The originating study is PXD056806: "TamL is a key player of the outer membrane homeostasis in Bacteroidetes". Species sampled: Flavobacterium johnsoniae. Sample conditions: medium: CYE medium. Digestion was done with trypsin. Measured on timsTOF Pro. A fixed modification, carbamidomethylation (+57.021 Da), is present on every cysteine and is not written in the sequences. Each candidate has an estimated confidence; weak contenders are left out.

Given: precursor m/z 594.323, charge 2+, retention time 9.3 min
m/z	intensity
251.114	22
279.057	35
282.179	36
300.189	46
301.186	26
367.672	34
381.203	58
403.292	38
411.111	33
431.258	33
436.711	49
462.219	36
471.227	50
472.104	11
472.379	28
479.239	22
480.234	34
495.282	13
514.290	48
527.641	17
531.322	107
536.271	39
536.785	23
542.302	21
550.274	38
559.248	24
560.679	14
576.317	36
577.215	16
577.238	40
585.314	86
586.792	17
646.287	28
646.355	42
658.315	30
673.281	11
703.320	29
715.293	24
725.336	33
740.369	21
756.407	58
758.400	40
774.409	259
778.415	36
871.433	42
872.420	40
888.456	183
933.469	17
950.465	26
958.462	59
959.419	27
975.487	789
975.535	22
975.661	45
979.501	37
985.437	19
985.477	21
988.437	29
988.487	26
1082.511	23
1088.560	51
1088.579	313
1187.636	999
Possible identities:
1) VLSNQDEVKR - 0.99
Modifications: none
Theoretical neutral mass: 1186.6306 Da
Bonds covered: 6 of 9
Protein's organism: Flavobacterium johnsoniae
Measured neutral mass: 1186.631 Da
Fragment annotation: b3-H2O 282.18 | b3 300.19 | y8-H2O(2+) 479.24 | y4-NH3 514.29 | y4 531.32 | y9-NH3(2+) 536.27 | b5 542.30 | precursor-H2O(2+) 585.31 | y5 646.36 | y6-H2O 756.41 | y6 774.41 | y7-NH3 871.43 | y7 888.46 | y8-NH3 958.46 | y8 975.49 | y9 1088.58 | precursor 1187.64